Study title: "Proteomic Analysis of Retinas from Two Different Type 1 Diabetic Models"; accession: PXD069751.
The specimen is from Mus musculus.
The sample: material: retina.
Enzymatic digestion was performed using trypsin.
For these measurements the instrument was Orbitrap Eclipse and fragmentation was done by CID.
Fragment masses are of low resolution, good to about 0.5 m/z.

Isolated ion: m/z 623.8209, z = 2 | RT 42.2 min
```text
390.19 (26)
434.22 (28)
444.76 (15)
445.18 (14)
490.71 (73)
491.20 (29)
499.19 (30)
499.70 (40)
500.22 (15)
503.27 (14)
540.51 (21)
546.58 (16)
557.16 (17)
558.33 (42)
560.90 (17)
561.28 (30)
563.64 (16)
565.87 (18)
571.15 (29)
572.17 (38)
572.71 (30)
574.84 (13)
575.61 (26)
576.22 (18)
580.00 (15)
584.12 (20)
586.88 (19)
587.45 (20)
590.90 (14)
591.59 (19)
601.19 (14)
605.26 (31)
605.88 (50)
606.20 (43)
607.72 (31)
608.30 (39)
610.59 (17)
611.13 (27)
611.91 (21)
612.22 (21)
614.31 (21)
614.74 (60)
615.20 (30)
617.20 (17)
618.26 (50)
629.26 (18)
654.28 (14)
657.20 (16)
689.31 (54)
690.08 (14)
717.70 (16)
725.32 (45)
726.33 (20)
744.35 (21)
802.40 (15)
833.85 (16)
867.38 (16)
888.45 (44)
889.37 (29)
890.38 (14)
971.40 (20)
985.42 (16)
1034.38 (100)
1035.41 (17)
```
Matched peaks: 390.19 y3, 445.18 b4, 503.27 y4, 558.33 b5, 614.74 prec-H2O 2+, 618.26 y5, 629.26 b6, 689.31 y6, 744.35 b7, 802.40 y7, 985.42 b9, 1034.38 y9, 1035.41 y9 isotope
Leading candidate: VLCELADLQDK
Posterior probability: 99%
PTMs: none
Monoisotopic mass: 1245.6275 Da
Mass error: -0.2 ppm
Intensity explained: 26%
Bond coverage: 7 of 10